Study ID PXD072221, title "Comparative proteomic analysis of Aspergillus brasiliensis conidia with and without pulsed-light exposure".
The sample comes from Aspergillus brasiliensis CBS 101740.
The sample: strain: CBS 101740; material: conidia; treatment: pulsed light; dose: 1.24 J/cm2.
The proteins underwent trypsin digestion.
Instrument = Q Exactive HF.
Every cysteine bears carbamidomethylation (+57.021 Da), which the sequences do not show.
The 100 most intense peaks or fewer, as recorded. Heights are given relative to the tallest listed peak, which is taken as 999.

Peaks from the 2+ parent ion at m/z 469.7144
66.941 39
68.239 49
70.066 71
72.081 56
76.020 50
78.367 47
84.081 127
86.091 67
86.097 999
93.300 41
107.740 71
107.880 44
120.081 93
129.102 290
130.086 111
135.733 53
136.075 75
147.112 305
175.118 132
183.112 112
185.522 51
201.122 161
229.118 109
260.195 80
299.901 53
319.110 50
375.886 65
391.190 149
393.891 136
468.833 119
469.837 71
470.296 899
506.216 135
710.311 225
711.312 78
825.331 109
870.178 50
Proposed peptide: LDGFDSER (99%)
Modified residues: none
Formula: C39H59N11O16
Theoretical neutral mass: 937.4141 Da
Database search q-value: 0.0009
From protein: serine--tRNA ligase (ASPBRDRAFT_184768, A0A1L9UAU1)
Position in protein: 153-160
Precursor neutral mass: 937.414 Da
Labelled peaks:
m/z 86.097: Imm-L/I
m/z 120.081: Imm-F
m/z 175.118: y1+
m/z 201.122: a2+
m/z 229.118: b2+
m/z 391.190: y3+
m/z 506.216: y4+
m/z 710.311: y6+
m/z 711.312: y6+ iso1
m/z 825.331: y7+